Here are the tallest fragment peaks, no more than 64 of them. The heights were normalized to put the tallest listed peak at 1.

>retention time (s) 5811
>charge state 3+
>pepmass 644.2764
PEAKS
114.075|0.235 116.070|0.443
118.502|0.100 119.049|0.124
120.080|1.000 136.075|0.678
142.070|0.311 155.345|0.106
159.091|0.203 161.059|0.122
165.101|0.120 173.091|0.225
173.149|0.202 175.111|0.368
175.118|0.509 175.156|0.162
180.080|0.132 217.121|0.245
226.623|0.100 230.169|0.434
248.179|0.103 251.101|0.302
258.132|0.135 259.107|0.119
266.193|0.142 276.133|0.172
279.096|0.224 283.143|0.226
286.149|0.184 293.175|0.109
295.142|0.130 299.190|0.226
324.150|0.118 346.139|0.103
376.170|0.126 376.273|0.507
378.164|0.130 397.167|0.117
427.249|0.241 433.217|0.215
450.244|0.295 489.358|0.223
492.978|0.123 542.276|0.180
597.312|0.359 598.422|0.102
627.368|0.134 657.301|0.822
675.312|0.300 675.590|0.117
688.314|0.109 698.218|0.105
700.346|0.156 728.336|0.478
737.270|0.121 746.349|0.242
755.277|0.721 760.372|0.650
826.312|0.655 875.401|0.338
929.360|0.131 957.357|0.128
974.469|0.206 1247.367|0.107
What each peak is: 120.080 = imm(F), 136.075 = imm(Y), 175.118 = y1+, 230.169 = tag ion, 251.101 = int. DY-CO, 276.133 = int. FQ, 279.096 = int. DY, 286.149 = y2-NH3+, 295.142 = int. FF, 346.139 = int. MVD, 378.164 = int. VDY, 397.167 = b1+, 427.249 = b2-H3PO4+, 433.217 = y3-NH3+, 450.244 = y3+, 542.276 = b3-H3PO4+, 597.312 = y4+, 657.301 = b4-H3PO4+, 728.336 = b5-H3PO4+, 737.270 = b4-H2O+, 755.277 = b4+, 760.372 = y5+, 826.312 = b5+, 875.401 = y6+, 929.360 = a6+, 957.357 = b6+, 974.469 = y7+
Best candidate: (tmt)-S(ph)QDDAMVDYFFQR
Probability: 90%
Runners-up: none found
Modifications: a TMT 6/10/11-plex tag on the N-terminus and phosphorylation on S1 | Molecular formula: C79[13C]4H121N19[15N]O29PS | Calculated mass: 1929.8171 Da | Mass error: -5.0 ppm | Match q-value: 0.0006 | Protein match: Pumilio homolog 1 (PUM1, Q14671) | Residues: 75-87 | Organism: Homo sapiens

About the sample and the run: The sample was prepared from Homo sapiens. Recorded for this sample: material: biliary tract cancer cells; strain: KKU-100; time: 15 min; extract: Fe(III)-IMAC phosphopeptide enrichment. Proteolytic enzyme: trypsin. Acquisition instrument: Q Exactive.